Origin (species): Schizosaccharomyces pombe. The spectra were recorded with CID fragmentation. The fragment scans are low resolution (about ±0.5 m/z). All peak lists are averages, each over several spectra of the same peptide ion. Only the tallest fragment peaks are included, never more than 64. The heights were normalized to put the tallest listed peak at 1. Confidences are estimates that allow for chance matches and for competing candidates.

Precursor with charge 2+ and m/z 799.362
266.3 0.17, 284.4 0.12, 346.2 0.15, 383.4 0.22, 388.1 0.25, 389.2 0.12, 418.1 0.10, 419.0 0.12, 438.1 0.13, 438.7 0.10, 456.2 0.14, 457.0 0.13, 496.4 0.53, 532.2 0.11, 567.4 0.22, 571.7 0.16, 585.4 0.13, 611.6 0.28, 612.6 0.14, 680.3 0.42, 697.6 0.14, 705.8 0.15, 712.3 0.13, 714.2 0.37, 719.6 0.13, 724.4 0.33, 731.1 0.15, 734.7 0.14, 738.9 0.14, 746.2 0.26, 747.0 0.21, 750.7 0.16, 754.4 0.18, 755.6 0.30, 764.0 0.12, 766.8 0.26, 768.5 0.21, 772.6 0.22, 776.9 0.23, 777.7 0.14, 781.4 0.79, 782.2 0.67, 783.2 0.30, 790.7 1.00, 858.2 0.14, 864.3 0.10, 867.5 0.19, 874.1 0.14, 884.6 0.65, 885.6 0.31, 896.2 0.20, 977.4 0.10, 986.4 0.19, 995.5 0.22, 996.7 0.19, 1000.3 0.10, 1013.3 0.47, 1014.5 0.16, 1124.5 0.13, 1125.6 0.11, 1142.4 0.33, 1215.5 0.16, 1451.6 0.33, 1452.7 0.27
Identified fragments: 266.3 [y2-H2O], 284.4 [y2], 383.4 [y3], 438.1 [b4-H2O], 456.2 [b4], 496.4 [y4], 571.7 [y9^2], 585.4 [b5], 680.3 [y11^2], 714.2 [b6], 724.4 [y6], 790.7 [p-H2O^2], 867.5 [y7-NH3], 874.1 [b7], 884.6 [y7], 885.6 [y7 M+1], 995.5 [y8-H2O], 1013.3 [y8], 1124.5 [y9-H2O], 1125.6 [y9-H2O M+1], 1142.4 [y9], 1215.5 [b10], 1451.6 [b12], 1452.7 [b12 M+1]
Assignment: E(pyro)QSEEEC(cam)LDIVHK
Confidence: confident, 99%
Calculated monoisotopic mass: 1596.7090 Da
Explained intensity: 47%
Bond coverage: 9 of 12
Protein match: Probable gluconokinase (SPAC4G9.12, Q10242)
Residues: 173-185
Protein's organism: Schizosaccharomyces pombe